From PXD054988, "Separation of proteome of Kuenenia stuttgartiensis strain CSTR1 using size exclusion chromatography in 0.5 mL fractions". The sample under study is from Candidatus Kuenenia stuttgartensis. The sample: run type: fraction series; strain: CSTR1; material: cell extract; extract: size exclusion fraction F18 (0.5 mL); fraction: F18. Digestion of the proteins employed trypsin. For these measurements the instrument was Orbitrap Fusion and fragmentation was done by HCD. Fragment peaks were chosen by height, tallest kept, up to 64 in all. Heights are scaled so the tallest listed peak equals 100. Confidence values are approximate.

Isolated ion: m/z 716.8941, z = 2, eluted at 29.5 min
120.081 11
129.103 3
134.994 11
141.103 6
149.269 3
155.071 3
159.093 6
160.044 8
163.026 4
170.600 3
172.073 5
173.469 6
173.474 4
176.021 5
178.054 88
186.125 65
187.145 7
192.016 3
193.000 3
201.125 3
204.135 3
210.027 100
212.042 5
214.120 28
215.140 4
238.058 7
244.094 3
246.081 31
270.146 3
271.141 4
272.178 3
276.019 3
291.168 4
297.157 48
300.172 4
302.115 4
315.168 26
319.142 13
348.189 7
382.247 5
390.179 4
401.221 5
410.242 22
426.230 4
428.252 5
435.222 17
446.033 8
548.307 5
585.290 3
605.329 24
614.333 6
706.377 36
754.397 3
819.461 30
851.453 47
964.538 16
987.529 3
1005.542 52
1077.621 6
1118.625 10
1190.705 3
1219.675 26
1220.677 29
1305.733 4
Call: [+57.0215]-GVTIWLTGLSGSGK
Match confidence: likely, 70%
Matched peaks: 129.103 y1-H2O, 159.093 immonium W, 186.125 a2, 187.145 int(TI-CO), 201.125 int(VT), 204.135 y2, 214.120 b2, 215.140 int(TI), 272.178 int(IW-CO), 291.168 y3, 297.157 b3-H2O, 300.172 int(IW), 315.168 b3, 348.189 y4, 401.221 int(TIW), 410.242 b4-H2O, 428.252 b4, 435.222 y5, 548.307 y6, 605.329 y7, 614.333 b5, 706.377 y8, 819.461 y9, 987.529 y10-H2O, 1005.542 y10, 1118.625 y11, 1219.675 y12, 1220.677 y12 isotope